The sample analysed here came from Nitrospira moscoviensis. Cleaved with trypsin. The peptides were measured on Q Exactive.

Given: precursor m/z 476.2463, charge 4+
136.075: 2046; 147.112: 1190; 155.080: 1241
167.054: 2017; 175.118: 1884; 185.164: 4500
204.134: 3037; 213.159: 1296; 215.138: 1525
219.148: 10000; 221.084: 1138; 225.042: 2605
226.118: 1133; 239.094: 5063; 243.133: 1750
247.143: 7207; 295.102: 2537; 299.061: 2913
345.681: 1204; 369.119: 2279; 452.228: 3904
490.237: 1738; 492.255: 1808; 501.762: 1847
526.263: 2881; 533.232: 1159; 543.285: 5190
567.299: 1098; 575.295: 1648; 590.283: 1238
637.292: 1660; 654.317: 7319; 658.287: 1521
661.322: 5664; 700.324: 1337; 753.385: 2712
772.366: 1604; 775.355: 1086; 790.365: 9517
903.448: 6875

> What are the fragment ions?
147.11 y_1 +K, 204.13 y_2 +G, 590.28 y_5 +DRD, 661.32 y_6 +A, 790.37 y_7 +E, 903.45 y_8 +I, 452.23 y_8^2+, 501.76 y_9^2+ +V, 575.30 y_10^2+ +F, 526.26 b_6, 654.32 b_7 +Q, 753.39 b_8 +V, 637.29 b_7-17, 155.08 int GP, 185.16 int VI-28, 213.16 int VI, 215.14 int IE-28, 219.15 int VF-28, 226.12 int GPA, 243.13 int IE, 247.14 int VF

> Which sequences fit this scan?
KGPAGDQVFVIEADRDGK
Confidence in the match: very strong, 99%

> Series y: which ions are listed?
y1, y2, y5, y6, y7, y8, y9 and y10.

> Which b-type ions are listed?
b6, b7 and b8.

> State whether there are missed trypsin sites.
The missed-cleavage count is 2, with no cut after K1 and R15.

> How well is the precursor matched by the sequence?
Taking 476.2483 as the calculated m/z, the error equals -4.3 ppm.